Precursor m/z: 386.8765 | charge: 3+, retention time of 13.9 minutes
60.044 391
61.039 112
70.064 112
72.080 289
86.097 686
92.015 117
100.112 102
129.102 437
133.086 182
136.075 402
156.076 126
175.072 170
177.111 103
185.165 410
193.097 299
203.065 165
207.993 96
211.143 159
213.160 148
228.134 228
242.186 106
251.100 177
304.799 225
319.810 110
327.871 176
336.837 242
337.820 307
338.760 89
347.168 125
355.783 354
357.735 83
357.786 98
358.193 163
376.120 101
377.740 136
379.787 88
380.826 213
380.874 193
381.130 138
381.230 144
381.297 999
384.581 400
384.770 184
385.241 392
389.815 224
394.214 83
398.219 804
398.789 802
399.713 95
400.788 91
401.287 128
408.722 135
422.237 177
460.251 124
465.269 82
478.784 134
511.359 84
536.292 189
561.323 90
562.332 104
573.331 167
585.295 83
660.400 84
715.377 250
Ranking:
  SDLKPSLYVH (low)
Interpreted peaks:
60.044 391 a1
61.039 112 unknown
70.064 112 imm. P
72.080 289 imm. V
86.097 686 imm. L/I
92.015 117 unknown
100.112 102 unknown
129.102 437 unknown
133.086 182 unknown
136.075 402 imm. Y
156.076 126 y1
175.072 170 a2
177.111 103 unknown
185.165 410 unknown
193.097 299 unknown
203.065 165 b2
207.993 96 unknown
211.143 159 unknown
213.160 148 unknown
228.134 228 unknown
242.186 106 unknown
251.100 177 unknown
304.799 225 unknown
319.810 110 unknown
327.871 176 unknown
336.837 242 unknown
337.820 307 unknown
338.760 89 unknown
347.168 125 unknown
355.783 354 unknown
357.735 83 unknown
357.786 98 unknown
358.193 163 y6²⁺
376.120 101 unknown
377.740 136 unknown
379.787 88 unknown
380.826 213 unknown
380.874 193 prec-H2O³⁺
381.130 138 unknown
381.230 144 unknown
381.297 999 unknown
384.581 400 unknown
384.770 184 unknown
385.241 392 unknown
389.815 224 unknown
394.214 83 unknown
398.219 804 unknown
398.789 802 unknown
399.713 95 unknown
400.788 91 unknown
401.287 128 unknown
408.722 135 unknown
422.237 177 y7²⁺
460.251 124 unknown
465.269 82 unknown
478.784 134 y8²⁺
511.359 84 unknown
536.292 189 y9²⁺
561.323 90 unknown
562.332 104 unknown
573.331 167 unknown
585.295 83 unknown
660.400 84 unknown
715.377 250 y6

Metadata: The enzyme used for digestion was trypsin. Fragmentation was done with CID.